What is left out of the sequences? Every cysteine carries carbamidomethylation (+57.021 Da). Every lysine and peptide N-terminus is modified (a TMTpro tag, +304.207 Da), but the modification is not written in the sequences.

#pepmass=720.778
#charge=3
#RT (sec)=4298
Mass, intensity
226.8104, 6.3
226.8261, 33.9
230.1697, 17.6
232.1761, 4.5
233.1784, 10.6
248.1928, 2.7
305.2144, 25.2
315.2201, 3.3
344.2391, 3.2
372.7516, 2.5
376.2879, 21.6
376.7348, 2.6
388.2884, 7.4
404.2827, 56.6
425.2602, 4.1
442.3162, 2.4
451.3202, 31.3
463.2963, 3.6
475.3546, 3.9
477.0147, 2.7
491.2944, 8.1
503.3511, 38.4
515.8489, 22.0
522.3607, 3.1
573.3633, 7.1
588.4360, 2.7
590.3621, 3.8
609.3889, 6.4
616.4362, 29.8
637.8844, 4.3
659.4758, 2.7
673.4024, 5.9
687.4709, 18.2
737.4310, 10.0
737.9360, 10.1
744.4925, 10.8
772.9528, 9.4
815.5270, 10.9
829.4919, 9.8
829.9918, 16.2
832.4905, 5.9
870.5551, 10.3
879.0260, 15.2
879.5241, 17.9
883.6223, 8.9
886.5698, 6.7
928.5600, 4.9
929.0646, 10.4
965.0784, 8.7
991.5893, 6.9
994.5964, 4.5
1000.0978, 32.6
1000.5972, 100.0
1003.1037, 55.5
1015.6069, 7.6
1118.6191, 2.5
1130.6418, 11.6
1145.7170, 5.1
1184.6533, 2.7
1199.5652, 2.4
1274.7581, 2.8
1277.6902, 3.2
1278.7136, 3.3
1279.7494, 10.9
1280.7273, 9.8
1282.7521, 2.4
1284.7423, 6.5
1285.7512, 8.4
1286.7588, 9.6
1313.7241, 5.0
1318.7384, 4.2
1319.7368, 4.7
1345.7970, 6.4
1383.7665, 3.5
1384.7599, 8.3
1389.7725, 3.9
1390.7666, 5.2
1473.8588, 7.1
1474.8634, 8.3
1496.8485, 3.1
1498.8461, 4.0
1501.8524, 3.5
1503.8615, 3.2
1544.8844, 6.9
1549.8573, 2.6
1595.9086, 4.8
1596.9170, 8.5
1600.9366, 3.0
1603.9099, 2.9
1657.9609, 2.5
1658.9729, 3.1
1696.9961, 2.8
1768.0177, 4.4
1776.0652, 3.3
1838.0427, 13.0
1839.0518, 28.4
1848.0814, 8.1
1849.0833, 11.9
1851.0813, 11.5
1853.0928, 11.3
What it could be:
  VVLAGAAEDFKK - confident
Elemental formula: C81[13C]21H169N17[15N]6O26
Calculated mass: 2159.3136 Da
Intensity explained: 44%
Bonds covered: 11 of 11
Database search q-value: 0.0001
Organism: Bdellovibrio bacteriovorus
Precursor neutral mass: 2159.312 Da
Order not shown by the fragments: none
Interpreted peaks:
ion	m/z
tag ion	305.2144
a1	376.2879
b1	404.2827
y2++	442.3162
y1	451.3202
a2	475.3546
b2	503.3511
y3++	515.8489
y4++	573.3633
a3	588.4360
b3	616.4362
y5++	637.8844
a4	659.4758
y6++	673.4024
b4	687.4709
y8++	737.4310
y8++ isotope	737.9360
b5	744.4925
y9++	772.9528
b6	815.5270
y10++	829.4919
y10++ isotope	829.9918
y11++	879.0260
y11++ isotope	879.5241
y2	883.6223
b7	886.5698
b8	1015.6069
b9	1130.6418
y4	1145.7170
y5	1274.7581
y6	1345.7970
y8	1473.8588
y8 isotope	1474.8634
y9	1544.8844
y10	1657.9609
y10 isotope	1658.9729

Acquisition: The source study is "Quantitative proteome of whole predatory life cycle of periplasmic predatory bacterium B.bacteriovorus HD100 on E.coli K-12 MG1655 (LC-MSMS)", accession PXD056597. Species: Bdellovibrio bacteriovorus HD100. Sample details: strain: HD100 and K-12 MG1655; material: cell pellet; genotype: wild type; medium: Ca/HEPES buffer. The digest was prepared with trypsin. Note that the instrument was Orbitrap Fusion Lumos.